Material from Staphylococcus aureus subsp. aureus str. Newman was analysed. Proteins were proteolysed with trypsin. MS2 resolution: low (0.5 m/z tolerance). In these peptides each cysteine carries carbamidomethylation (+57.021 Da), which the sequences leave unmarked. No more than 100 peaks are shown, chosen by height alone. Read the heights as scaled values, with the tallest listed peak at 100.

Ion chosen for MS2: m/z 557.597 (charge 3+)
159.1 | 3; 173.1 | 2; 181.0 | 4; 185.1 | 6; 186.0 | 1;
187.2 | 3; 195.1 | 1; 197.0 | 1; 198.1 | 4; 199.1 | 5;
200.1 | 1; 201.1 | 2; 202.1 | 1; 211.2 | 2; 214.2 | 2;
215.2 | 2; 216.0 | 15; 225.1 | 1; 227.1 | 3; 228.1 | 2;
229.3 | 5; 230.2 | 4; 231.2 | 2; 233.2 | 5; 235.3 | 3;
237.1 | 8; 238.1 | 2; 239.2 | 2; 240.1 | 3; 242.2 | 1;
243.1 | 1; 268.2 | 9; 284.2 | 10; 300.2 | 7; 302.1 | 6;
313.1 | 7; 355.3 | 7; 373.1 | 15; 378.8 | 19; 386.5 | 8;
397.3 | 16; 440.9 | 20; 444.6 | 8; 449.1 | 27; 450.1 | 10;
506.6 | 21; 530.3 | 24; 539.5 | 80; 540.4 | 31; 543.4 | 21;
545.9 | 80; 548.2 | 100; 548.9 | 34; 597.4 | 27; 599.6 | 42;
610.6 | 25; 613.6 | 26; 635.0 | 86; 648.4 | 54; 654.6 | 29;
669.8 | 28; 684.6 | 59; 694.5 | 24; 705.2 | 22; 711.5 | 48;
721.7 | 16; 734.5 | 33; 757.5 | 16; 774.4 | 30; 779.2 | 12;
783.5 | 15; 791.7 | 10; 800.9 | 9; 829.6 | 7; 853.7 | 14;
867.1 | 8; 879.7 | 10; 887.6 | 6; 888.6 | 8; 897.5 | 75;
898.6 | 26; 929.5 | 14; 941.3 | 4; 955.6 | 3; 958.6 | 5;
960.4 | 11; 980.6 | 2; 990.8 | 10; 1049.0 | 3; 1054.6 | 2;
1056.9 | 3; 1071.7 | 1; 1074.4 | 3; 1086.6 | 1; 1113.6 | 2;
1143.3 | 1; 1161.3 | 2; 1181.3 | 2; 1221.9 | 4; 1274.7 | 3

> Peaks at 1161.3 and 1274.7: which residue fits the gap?
A residue mass of 113.1, that of leucine or isoleucine (L/I), matches the observed gap of 113.4.

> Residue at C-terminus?
The residue is lysine (K).

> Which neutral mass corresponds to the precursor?
Using (m/z − 1.00728) × 3, the mass is 1669.769 Da.

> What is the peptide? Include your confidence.
1. ANEDESQWNSLLEK(+8): good

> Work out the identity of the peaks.
imm W at 159.1, y3++ at 199.1, y2 at 284.2, b7-H2O++ at 378.8, y3 at 397.3, y7++ at 449.1, y5 at 597.4, y11-H2O++ at 669.8, b12++ or y6-NH3 at 694.5, y6 at 711.5, y12-H2O++ at 734.5, b7 at 774.4, y7 at 897.5, y7 isotope at 898.6, b8 at 960.4, b9 at 1074.4, b10 at 1161.3, b11 at 1274.7

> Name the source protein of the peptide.
Transketolase (tkt, P66962), residues 303 to 316.

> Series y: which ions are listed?
y2, y3, y5, y6 and y7.

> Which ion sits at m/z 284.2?
m/z 284.2 is labelled y2, which refers to the last 2 residues (EK), charge 1+.

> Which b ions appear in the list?
b7, b8, b9, b10 and b11.